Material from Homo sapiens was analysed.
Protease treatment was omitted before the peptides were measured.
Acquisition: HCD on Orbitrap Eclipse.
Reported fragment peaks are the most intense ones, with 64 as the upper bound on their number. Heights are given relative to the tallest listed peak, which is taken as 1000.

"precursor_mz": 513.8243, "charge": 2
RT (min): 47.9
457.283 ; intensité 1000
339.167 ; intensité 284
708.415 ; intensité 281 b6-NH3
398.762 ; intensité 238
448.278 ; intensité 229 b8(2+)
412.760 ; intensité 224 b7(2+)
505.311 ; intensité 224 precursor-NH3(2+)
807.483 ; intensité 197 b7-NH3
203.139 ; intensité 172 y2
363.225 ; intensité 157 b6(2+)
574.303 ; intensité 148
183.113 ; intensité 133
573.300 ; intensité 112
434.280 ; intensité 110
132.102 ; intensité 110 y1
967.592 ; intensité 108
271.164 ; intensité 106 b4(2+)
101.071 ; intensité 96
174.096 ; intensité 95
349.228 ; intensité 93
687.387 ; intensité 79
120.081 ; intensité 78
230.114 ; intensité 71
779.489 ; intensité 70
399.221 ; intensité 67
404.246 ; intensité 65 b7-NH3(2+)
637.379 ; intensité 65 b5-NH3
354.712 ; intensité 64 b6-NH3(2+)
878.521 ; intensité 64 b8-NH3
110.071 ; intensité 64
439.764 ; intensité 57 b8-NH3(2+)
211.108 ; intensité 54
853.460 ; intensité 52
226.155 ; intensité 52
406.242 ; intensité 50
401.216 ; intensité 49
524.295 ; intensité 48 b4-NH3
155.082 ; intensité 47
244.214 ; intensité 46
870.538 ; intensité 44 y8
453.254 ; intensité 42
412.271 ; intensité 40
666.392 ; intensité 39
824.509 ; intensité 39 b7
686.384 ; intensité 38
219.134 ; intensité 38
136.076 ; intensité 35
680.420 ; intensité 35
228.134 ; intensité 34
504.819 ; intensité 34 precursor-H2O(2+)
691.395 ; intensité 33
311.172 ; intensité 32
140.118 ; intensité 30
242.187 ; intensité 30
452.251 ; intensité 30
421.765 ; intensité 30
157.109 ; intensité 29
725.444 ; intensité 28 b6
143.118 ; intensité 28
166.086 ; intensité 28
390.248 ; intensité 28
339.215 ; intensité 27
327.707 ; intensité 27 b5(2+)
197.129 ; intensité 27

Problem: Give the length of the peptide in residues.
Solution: Its length is 9 residues.

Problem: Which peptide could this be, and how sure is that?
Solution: RVRELAVAL (confident)

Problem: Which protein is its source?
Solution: Mesothelin (MSLN, Q13421), residues 81 to 89.

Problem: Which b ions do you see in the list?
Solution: b4, b5, b6, b7 and b8.